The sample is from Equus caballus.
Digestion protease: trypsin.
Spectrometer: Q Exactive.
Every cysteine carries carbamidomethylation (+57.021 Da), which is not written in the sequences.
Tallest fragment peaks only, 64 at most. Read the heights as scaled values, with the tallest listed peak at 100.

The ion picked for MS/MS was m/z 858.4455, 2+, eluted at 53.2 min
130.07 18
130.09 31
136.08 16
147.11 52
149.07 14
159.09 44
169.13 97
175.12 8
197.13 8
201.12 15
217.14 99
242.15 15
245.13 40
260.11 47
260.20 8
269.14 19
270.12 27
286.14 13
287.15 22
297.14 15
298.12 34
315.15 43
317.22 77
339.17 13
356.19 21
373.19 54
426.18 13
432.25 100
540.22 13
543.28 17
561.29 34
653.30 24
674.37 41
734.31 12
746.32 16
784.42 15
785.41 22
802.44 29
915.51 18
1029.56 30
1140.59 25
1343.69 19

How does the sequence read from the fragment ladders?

Precursor record: m/z 858.4455 | charge 2+ | neutral mass 1714.876 Da.

Start at 19.018 (water plus a proton) and follow the y series from the C-terminus:
y1 147.11: +128.09 = K
y2 260.20: +113.09 = L/I
y3 317.22: +57.02 = G
y4 432.25: +115.03 = maybe D
y5 561.29: +129.04 = E
y6 674.37: +113.08 = L/I
y7 802.44: +128.07 = Q
y8 915.51: +113.07 = L/I
y9 1029.56: +114.05 = N
y11 1343.69: +314.13 = a gap that fits Q + W (order open)
Subtract the last y ion from the whole peptide (MH+): 372.19 = residues left unassigned

b ions read from the N-terminal end; the starting point is a proton (1.007):
b2 245.13: +244.12 = a gap that fits F + P, or L/I + M (order open)
b3 373.19: +128.06 = Q

Putting the steps together: (244.12 Da)Q(314.13 Da)NLQLE(115.03 Da)GLK. This is not a full sequence. L stands for leucine or isoleucine, which have the same mass.

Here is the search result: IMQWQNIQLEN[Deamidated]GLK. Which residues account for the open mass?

244.12 Da is IM, whose residues add up to 244.125.
314.13 Da is WQ, whose residues add up to 314.138.
115.03 Da is N[Deamidated], whose residues add up to 115.027.
The peptide's calculated mass is 1714.871 Da.

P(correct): 99%
What each peak is: 130.09 y1-17 | 147.11 y1 | 159.09 Imm-W | 217.14 a2 | 242.15 IQ internal | 245.13 b2 | 260.11 MQ internal | 260.20 y2 | 286.14 N[Deamidated]GL internal | 287.15 QW-28 internal | 315.15 QW internal | 317.22 y3 | 356.19 QNI internal | 373.19 b3 | 432.25 y4 | 543.28 y5-18 | 561.29 y5 | 674.37 y6 | 784.42 y7-18 | 785.41 y7-17 | 802.44 y7 | 915.51 y8 | 1029.56 y9 | 1140.59 y10-17 | 1343.69 y11